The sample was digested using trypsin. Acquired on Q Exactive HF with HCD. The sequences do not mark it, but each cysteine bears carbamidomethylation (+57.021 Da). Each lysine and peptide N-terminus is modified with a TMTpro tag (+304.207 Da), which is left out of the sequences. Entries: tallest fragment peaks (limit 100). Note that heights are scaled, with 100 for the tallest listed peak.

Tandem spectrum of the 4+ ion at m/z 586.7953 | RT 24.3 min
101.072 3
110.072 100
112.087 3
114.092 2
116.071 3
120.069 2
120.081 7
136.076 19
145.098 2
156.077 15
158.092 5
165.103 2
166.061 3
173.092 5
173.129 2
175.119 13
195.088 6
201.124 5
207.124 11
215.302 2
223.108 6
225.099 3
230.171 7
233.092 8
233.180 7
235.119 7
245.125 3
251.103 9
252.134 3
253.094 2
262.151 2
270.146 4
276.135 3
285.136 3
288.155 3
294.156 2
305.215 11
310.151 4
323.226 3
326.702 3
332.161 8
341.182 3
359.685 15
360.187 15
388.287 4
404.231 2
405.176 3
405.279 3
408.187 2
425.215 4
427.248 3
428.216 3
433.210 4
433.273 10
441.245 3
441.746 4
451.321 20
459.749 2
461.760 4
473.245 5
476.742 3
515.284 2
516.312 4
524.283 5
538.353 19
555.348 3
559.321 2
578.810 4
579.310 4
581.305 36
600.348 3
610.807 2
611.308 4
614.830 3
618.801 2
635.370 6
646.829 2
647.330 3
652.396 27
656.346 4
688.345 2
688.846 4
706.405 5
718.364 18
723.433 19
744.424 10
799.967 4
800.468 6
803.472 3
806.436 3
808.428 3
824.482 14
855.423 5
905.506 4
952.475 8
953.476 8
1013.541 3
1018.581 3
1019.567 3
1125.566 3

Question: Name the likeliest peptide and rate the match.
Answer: QM[Oxidation]LDHFQATPHHGVYSR [99%]

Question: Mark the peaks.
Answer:
110.07	imm(H)
581.31	y5
136.08	imm(Y)
718.36	y6
359.69	y6^2
175.12	y1
305.22	whole tag
433.27	b1
744.42	b4-CH4SO
953.48	y8+i
952.48	y8
120.08	imm(F)
524.28	y4
473.25	b5^2
158.09	y1-NH3
855.42	y7
425.22	y3
270.15	int ATP
516.31	b2-CH4SO
112.09	imm(R-NH3)
476.74	y8^2
808.43	b4
245.13	y2-NH3
405.28	a1
252.13	int ATP-H2O
428.22	y7^2
101.07	imm(Q)
408.19	y3-NH3
262.15	y2
294.16	int HGV
610.81	b7^2

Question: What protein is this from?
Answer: Dipeptidyl peptidase 9 (DPP9, Q86TI2), residues 107 to 123.